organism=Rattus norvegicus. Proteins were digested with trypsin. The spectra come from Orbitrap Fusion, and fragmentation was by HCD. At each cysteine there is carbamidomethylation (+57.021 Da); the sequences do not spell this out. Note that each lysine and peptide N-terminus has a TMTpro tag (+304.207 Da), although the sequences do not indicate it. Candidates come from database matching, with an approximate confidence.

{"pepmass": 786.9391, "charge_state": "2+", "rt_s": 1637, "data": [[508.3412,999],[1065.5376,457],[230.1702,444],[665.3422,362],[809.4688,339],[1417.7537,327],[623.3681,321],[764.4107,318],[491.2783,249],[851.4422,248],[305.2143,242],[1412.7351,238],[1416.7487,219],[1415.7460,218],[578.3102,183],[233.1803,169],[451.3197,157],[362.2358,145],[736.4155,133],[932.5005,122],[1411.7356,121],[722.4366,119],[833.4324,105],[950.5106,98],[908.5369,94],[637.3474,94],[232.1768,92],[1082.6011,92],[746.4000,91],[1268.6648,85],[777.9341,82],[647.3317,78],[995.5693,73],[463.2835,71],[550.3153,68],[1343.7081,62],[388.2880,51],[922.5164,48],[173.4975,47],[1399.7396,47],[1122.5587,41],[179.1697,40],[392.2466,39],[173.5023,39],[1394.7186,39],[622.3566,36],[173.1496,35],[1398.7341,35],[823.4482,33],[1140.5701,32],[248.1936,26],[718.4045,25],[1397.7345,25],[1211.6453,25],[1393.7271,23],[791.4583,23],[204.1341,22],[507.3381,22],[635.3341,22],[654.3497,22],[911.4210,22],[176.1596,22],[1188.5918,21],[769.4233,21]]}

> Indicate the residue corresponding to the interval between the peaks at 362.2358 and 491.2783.
The gap is 129.0425, which matches glutamate (E), residue mass 129.0426.

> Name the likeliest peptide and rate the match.
GESSVSVDGK
Reliability: 0.99

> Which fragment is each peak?
m/z 305.2143: tag ion
m/z 362.2358: b1
m/z 451.3197: y1
m/z 463.2835: a2
m/z 491.2783: b2
m/z 508.3412: y2
m/z 550.3153: a3
m/z 578.3102: b3
m/z 623.3681: y3
m/z 637.3474: a4
m/z 647.3317: b4-H2O
m/z 665.3422: b4
m/z 722.4366: y4
m/z 736.4155: a5
m/z 746.4000: b5-H2O
m/z 764.4107: b5
m/z 777.9341: parent-H2O^2+
m/z 791.4583: y5-H2O
m/z 809.4688: y5
m/z 823.4482: a6
m/z 833.4324: b6-H2O
m/z 851.4422: b6
m/z 908.5369: y6
m/z 922.5164: a7
m/z 932.5005: b7-H2O
m/z 950.5106: b7
m/z 995.5693: y7
m/z 1065.5376: b8
m/z 1082.6011: y8
m/z 1122.5587: b9
m/z 1211.6453: y9